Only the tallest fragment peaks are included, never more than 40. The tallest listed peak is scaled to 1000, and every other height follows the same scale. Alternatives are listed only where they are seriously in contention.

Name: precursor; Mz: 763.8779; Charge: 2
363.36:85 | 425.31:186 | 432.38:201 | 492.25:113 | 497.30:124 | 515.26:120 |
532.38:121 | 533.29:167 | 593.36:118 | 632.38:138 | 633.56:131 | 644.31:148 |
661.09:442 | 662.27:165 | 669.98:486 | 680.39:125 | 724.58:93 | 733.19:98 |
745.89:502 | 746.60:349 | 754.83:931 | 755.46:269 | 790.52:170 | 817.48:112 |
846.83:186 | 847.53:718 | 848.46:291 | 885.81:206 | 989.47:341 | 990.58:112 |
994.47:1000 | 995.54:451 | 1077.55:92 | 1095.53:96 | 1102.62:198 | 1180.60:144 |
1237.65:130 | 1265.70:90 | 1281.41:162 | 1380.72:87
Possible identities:
1. TSTGWFGGTTVADVK [secure]
Formula: C68H103N17O23 | Monoisotopic mass: 1525.7413 Da | Precursor error: -0.0 ppm | Matched intensity: 62% | Backbone bonds with an ion: 11 of 14 | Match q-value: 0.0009 | Protein: Deoxyribose-phosphate aldolase (deoC, B1XI10) | Residues: 158-172 | Precursor neutral mass: 1525.741 Da | Order not fixed by the main ion series: T1-S2, T10-V11, A12-D13
Assignments: 432.38: y4; 515.26: b5-H2O; 533.29: b5; 632.38: y6; 661.09: y13-H2O(2+); 669.98: y13(2+); 680.39: b6; 733.19: y7; 754.83: prec-H2O(2+); 790.52: y8; 847.53: y9; 848.46: y9 M+1; 994.47: y10; 995.54: y10 M+1; 1077.55: b11-H2O; 1095.53: b11; 1180.60: y11; 1237.65: y12; 1281.41: b13; 1380.72: b14

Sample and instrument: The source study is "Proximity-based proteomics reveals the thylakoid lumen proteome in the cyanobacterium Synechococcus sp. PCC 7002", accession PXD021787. Species in the dataset: Synechococcus sp. and Picosynechococcus sp. PCC 7002. The sample: strain: PCC 7002; material: cells; medium: A+ medium, 37 °C, continuous light; treatment: biotin-phenol 2.5 mM 30 min then H2O2 10 mM 1 min (APEX2 labelling); extract: streptavidin enrichment of biotinylated proteins, on-bead trypsin digest. Proteins were proteolysed with trypsin. Spectra were acquired on Q Exactive HF-X. MS2 resolution: low (0.5 m/z tolerance).